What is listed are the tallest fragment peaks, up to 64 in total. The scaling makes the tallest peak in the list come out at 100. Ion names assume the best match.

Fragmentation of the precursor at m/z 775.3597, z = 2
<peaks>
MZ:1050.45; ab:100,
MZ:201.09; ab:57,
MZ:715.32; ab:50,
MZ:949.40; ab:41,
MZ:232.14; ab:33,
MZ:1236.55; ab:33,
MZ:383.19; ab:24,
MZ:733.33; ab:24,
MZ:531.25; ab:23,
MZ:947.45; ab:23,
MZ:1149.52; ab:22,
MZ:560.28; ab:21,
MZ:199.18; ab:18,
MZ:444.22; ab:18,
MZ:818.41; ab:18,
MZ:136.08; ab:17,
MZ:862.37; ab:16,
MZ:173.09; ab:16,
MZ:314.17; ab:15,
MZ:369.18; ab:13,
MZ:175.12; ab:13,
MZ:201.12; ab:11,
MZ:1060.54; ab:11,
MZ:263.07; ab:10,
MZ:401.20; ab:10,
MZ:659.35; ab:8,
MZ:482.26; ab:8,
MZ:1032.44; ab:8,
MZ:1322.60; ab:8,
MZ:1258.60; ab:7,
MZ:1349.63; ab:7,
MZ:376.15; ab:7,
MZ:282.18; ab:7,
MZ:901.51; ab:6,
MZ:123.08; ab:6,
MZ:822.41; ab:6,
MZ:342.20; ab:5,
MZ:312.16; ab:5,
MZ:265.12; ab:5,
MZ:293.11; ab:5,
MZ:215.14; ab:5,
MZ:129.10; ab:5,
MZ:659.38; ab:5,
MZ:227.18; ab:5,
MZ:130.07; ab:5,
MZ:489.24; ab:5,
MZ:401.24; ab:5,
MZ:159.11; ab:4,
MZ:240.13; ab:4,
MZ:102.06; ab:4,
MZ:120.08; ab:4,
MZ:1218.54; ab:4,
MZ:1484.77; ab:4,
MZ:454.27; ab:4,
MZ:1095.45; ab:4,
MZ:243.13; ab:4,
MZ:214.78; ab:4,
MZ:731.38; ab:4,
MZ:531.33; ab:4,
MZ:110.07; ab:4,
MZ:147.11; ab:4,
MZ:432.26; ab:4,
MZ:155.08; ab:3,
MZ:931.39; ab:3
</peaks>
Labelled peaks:
| m/z | ion |
|---|---|
| 175.12 | y1 |
| 232.14 | y2 |
| 444.22 | y4 |
| 531.25 | y5 |
| 733.33 | y6 |
| 862.37 | y7 |
| 949.40 | y8 |
| 1050.45 | y9 |
| 1149.52 | y10 |
| 1236.55 | y11 |
| 1349.63 | y12 |
| 201.09 | b2 |
| 314.17 | b3 |
| 401.20 | b4 |
| 715.32 | y6-18 |
| 931.39 | y8-18 |
| 1032.44 | y9-18 |
| 1218.54 | y11-18 |
| 383.19 | b4-18 |
| 482.26 | b5-18 |
| 173.09 | a2 |
| 201.12 | int LS |
| 215.14 | int EL-28 |
| 243.13 | int EL |
| 401.24 | int LSVT |
| 102.06 | E immonium |
Potential peptides:
1) AELSVTSEW[+15.9949]SPDGR [90%]
Modified residues: oxidation on W9
Monoisotopic mass: 1548.7056 Da
Precursor mass error: -0.5 ppm
Intensity explained: 66%
Bond coverage: 11 of 13
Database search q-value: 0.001
Precursor neutral mass: 1548.705 Da

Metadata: Sample from Nicotiana benthamiana. Recorded for this sample: material: leaf; extract: streptavidin-enriched biotinylated proteins; treatment: biotin labelling; method: Q Exactive HF, top7; pooled peak list. Protein cleavage by trypsin. The peak lists were processed by MaxQuant, which moves fragments of known charge to their 1+ m/z.